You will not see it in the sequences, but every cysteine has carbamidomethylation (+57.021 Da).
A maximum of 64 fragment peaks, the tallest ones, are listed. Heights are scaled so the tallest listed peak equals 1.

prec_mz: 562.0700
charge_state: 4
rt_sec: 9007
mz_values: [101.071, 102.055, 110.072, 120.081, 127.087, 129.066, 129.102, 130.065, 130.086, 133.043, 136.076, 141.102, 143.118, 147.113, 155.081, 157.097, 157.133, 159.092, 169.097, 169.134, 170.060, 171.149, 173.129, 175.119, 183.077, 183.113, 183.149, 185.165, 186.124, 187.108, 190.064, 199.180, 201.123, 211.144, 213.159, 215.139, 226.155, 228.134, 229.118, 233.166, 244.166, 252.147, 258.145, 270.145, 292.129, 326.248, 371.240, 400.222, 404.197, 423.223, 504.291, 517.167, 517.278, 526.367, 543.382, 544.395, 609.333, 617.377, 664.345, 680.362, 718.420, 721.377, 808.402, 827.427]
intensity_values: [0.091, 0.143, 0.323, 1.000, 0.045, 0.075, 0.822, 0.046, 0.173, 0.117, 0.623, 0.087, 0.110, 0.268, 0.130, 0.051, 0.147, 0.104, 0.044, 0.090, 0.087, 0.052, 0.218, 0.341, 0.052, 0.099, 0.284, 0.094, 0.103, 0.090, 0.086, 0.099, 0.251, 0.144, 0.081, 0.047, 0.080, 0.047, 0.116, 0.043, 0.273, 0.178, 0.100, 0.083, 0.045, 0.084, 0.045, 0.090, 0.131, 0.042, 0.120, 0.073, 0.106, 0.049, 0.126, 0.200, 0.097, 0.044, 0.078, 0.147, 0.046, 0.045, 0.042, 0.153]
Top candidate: KVKLPIIGVVENM(ox)SGFICPK, strong, 90%
Elemental formula: C102H173N25O27S2
Identified fragments: imm E at 102.055 | imm F at 120.081 | y1-18 at 129.102 | y1-17 at 130.086 | imm C(cam) at 133.043 | y1 at 147.113 | b2-17 at 211.144 | y2-18 at 226.155 | y2 at 244.166 | int SGF at 292.129 | y3 at 404.197 | y4 at 517.278 | y5 at 664.345 | y6 at 721.377 | y7 at 808.402

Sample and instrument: The sample was sourced from Homo sapiens. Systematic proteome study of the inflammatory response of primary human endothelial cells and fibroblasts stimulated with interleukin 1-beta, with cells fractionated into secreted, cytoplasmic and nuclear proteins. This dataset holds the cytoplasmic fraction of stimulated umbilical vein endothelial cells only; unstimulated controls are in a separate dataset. Experimental condition: strain: HUVEC (primary human umbilical vein endothelial cells); material: endothelial cells; treatment: interleukin 1-beta; extract: cytoplasmic fraction; method: Q Exactive, data-dependent acquisition, label-free. The sample was digested using trypsin. Method used for fragmentation: HCD.